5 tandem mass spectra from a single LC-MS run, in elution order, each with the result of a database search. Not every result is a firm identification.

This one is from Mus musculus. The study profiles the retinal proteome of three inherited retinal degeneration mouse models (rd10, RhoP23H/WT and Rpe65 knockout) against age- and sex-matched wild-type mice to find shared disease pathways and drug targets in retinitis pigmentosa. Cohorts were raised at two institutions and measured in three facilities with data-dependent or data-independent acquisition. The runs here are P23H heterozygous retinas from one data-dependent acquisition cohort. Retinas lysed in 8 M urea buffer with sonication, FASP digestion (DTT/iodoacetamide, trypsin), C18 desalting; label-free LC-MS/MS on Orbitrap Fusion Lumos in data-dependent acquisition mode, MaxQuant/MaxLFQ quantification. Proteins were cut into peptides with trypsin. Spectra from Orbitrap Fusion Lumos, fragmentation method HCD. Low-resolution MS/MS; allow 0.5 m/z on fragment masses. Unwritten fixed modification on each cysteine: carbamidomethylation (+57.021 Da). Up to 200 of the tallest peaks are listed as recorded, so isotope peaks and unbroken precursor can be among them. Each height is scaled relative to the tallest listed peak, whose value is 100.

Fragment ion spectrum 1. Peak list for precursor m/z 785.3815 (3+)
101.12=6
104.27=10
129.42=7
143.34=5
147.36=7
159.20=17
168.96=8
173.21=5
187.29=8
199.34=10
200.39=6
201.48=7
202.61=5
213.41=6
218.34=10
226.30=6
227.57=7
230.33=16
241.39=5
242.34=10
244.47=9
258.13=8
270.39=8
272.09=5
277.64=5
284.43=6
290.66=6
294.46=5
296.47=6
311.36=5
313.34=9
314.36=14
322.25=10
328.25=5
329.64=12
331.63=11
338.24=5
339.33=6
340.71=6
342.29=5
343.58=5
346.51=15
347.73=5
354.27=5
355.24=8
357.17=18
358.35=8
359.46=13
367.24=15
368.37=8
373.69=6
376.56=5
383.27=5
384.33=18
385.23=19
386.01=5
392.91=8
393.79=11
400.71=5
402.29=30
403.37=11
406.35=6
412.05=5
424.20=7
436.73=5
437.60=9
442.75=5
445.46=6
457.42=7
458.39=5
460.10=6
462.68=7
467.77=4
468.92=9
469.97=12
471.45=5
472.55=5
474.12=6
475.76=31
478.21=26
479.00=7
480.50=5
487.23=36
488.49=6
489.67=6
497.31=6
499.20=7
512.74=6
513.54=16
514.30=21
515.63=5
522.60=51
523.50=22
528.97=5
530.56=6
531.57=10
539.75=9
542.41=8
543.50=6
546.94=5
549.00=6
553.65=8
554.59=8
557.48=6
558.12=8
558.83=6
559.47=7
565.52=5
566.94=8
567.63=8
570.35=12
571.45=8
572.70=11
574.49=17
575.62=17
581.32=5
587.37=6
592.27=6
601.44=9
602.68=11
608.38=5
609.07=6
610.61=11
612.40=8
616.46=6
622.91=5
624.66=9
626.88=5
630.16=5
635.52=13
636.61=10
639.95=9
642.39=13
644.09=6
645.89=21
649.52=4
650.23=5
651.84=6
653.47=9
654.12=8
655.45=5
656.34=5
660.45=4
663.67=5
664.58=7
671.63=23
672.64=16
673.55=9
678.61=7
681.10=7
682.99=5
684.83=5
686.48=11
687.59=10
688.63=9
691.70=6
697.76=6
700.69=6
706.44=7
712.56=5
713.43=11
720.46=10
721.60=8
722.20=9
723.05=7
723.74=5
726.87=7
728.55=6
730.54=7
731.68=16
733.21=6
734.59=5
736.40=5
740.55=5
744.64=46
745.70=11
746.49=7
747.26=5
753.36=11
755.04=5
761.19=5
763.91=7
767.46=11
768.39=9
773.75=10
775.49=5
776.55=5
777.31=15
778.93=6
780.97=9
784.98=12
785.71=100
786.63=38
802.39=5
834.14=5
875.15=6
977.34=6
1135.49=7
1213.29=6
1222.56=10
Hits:
1. QTTAPATMSTAASGTTMGLVEQ(deam)AK (prob. 45%)
2. QTTAPATMSTAASGTTMGLVEQAK selected as M+1 (prob. 30%)
3. none of these (prob. 25%)
Peak labels, assuming the first: 104.27 is immonium M, 147.36 is y1+, 218.34 is y2+, 230.33 is b2+, 384.33 is b4-H2O+, 402.29 is b4+, 403.37 is b4+ 13C, 610.61 is b13++, 671.63 is b7+, 777.31 is y16++, 977.34 is y20++

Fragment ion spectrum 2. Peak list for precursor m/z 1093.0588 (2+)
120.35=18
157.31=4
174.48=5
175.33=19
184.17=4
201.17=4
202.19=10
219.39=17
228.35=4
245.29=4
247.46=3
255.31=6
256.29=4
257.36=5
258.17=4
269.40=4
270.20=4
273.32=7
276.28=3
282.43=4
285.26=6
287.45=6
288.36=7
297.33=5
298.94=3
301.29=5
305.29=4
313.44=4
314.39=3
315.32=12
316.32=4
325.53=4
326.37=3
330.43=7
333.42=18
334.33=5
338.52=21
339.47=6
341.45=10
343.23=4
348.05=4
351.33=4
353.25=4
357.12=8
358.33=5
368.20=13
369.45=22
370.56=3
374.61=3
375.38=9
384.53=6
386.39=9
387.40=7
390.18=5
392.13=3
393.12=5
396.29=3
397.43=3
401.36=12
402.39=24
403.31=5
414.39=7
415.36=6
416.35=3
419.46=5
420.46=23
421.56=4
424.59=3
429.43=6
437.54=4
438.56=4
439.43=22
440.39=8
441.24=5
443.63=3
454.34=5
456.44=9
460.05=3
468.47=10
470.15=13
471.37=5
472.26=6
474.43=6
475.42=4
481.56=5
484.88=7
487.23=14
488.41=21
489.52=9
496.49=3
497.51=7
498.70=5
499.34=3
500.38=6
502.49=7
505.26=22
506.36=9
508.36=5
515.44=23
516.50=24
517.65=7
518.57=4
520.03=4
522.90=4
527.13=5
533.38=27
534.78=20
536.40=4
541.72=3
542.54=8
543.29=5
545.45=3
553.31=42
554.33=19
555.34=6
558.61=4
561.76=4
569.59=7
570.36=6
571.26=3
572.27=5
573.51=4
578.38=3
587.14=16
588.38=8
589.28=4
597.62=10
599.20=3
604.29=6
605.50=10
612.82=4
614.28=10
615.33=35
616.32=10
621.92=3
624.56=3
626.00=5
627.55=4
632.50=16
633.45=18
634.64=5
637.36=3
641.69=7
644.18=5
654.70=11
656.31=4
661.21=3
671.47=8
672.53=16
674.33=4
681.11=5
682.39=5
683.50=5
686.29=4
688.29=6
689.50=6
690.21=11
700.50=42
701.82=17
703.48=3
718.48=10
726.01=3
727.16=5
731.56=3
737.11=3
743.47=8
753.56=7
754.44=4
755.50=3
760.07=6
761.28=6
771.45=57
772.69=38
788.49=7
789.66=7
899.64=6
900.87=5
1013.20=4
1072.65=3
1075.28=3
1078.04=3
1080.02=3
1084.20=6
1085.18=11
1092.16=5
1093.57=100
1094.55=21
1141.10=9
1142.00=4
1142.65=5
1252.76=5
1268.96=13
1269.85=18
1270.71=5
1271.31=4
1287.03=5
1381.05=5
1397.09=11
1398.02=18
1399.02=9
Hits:
1. FANSLVGVQQQ(deam)LQAFNTYR (prob. 45%)
2. FANSLVGVQQQLQ(deam)AFNTYR (prob. 15%)
3. FANSLVGVQQ(deam)QLQAFNTYR (prob. 10%)
4. FANSLVGVQ(deam)QQLQAFNTYR (prob. 10%)
5. none of these (prob. 20%)
Peak labels, assuming the first: 157.31 is y1-H2O+, 175.33 is y1+, 201.17 is b2-H2O+, 219.39 is b2+, 305.29 is a3+, 315.32 is b3-H2O+, 333.42 is b3+, 338.52 is y2+, 402.39 is b4-H2O+, 420.46 is b4+, 439.43 is y3+, 440.39 is y3+ 13C, 515.44 is b5-H2O+, 516.50 is b5-NH3+, 517.65 is b5-NH3+ 13C, 533.38 is b5+, 536.40 is y4-NH3+, 553.31 is y4+, 554.33 is y4+ 13C, 632.50 is b6+, 671.47 is b7-H2O+, 672.53 is b7-NH3+, 683.50 is y5-NH3+, 689.50 is b7+, 700.50 is y5+, 753.56 is y6-H2O+, 754.44 is y6-H2O+ 13C, 771.45 is y6+, 788.49 is b8+, 899.64 is y7+, 1084.20 is p-H2O++, 1269.85 is y10+, 1270.71 is y10+ 13C, 1287.03 is b12+, 1398.02 is y11+, 1399.02 is y11+ 13C

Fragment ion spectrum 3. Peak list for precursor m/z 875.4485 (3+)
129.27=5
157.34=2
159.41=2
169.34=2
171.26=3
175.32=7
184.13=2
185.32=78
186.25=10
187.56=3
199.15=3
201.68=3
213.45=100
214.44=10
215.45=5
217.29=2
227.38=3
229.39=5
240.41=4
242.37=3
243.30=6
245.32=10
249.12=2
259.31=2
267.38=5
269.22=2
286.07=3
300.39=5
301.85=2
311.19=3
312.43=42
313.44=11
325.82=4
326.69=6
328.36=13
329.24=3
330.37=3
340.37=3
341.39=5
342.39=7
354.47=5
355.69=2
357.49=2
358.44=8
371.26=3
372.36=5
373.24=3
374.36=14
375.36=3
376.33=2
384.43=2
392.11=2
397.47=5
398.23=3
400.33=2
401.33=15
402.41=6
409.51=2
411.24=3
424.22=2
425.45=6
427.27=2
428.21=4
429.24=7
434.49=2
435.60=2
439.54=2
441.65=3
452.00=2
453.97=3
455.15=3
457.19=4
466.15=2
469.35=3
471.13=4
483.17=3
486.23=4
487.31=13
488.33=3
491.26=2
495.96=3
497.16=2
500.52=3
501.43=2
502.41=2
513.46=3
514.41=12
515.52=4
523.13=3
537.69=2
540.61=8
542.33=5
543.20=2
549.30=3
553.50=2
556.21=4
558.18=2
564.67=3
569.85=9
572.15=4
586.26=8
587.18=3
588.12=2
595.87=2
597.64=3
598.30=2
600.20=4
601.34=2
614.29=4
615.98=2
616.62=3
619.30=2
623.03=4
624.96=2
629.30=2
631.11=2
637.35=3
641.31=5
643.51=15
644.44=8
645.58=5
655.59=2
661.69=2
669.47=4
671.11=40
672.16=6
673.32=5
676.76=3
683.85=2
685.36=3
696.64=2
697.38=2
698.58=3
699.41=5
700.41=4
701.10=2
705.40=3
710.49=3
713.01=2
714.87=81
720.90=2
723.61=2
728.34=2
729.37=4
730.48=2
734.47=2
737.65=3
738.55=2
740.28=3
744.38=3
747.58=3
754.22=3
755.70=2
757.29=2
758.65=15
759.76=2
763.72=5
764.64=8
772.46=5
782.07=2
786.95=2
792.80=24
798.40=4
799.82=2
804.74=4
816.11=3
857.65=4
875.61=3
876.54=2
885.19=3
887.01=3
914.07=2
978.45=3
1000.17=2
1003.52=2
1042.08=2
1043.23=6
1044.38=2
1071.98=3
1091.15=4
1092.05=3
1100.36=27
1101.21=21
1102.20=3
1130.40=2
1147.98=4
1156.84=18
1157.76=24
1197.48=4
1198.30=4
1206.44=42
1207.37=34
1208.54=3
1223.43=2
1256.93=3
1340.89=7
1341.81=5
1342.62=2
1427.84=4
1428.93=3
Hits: none found

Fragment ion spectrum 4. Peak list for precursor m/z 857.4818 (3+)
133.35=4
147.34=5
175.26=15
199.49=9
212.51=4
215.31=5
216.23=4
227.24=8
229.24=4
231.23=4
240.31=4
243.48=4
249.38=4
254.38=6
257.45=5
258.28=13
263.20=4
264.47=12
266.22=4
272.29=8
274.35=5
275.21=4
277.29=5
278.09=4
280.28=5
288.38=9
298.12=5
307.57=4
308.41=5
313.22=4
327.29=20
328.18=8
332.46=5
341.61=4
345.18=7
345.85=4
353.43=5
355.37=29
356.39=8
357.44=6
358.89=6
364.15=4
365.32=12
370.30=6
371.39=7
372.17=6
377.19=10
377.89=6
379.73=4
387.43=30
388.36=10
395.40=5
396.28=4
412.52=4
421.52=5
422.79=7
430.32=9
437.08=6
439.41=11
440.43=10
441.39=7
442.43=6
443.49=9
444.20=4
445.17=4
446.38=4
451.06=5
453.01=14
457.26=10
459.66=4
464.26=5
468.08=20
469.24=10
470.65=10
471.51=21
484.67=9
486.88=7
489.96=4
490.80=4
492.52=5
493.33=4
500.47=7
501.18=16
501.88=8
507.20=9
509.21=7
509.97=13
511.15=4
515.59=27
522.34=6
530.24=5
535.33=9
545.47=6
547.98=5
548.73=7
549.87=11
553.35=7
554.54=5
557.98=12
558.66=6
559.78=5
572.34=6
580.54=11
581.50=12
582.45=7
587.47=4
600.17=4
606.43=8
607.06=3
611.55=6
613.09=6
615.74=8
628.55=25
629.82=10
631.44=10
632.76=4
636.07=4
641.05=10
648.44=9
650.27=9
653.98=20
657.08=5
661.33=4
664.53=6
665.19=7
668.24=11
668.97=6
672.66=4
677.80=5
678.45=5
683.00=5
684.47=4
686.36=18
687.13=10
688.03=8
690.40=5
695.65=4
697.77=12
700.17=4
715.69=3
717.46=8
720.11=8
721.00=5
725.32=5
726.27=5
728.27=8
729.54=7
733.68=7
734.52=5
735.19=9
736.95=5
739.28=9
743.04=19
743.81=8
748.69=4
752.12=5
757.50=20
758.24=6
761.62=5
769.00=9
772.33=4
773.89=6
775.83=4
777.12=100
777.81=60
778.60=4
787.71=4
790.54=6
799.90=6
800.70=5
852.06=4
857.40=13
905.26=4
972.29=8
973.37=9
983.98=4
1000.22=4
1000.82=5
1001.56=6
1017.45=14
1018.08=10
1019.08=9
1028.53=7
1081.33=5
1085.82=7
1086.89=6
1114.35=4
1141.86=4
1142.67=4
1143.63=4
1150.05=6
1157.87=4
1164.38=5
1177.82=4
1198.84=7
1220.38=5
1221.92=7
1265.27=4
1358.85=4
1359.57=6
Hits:
1. Q(deam)QLNIHGLLPPCIISQELQVLR (prob. 45%)
2. QQLNIHGLLPPCIISQELQVLR selected as M+1 (prob. 30%)
3. QQ(deam)LNIHGLLPPCIISQELQVLR (prob. 20%)
Peak labels, assuming the first: 175.26 is y1+, 258.28 is b2+, 288.38 is y2+, 371.39 is b3+, 387.43 is y3+, 388.36 is y3+ 13C, 443.49 is y7++, 509.97 is b9++, 515.59 is y4+, 628.55 is y5+, 757.50 is y6+, 777.12 is y13++, 1085.82 is y9+, 1358.85 is y11+

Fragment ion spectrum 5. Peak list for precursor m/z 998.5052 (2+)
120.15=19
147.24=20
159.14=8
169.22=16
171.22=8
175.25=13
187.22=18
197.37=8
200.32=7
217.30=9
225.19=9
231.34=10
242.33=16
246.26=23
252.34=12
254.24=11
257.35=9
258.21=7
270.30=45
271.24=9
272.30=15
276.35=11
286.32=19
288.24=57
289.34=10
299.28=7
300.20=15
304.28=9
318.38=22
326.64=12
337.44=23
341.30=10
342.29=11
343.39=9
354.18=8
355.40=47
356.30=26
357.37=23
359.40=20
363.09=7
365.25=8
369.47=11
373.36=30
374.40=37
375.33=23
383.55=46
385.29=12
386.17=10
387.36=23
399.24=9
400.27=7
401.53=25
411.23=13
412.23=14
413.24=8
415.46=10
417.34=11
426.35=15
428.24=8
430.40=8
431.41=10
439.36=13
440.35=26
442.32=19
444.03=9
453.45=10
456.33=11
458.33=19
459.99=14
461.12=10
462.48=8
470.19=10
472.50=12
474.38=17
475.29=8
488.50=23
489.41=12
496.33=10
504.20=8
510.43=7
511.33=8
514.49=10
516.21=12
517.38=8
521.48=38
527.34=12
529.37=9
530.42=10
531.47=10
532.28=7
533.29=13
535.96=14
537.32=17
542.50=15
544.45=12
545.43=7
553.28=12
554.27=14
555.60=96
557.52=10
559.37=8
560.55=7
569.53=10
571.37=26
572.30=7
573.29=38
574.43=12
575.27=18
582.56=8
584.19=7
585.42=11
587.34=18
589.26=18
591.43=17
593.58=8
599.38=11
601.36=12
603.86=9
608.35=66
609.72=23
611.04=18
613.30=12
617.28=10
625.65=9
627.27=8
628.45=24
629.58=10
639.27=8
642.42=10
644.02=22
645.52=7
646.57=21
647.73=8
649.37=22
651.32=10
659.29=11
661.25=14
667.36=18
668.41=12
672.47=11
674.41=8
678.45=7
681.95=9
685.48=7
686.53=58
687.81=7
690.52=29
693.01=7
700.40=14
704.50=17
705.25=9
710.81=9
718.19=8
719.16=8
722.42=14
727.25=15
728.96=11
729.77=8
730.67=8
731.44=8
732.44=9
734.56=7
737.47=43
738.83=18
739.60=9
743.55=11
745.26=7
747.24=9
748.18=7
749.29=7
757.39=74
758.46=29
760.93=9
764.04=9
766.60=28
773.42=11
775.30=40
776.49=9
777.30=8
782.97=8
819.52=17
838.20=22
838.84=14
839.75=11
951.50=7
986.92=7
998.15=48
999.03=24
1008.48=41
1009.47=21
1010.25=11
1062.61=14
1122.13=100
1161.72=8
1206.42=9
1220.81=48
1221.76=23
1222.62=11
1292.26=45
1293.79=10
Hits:
1. EGTIGDMAVLGITESFQVK selected as M+1 (prob. 80%)
2. none of these (prob. 20%)
Peak labels: 120.15 is immonium F, 147.24 is y1+, 159.14 is a2+, 169.22 is b2-H2O+, 187.22 is b2+, 246.26 is y2+, 270.30 is b3-H2O+, 288.24 is b3+, 374.40 is y3+, 430.40 is a5+, 440.35 is b5-H2O+, 458.33 is b5+, 521.48 is y4+, 573.29 is b6+, 574.43 is b6+ 13C, 608.35 is y5+, 704.50 is b7+, 737.47 is y6+, 757.39 is b8-H2O+, 758.46 is b8-H2O+ 13C, 775.30 is b8+, 776.49 is b8+ 13C, 951.50 is y8+, 1008.48 is y9+, 1009.47 is y9+ 13C, 1220.81 is y11+, 1221.76 is y11+ 13C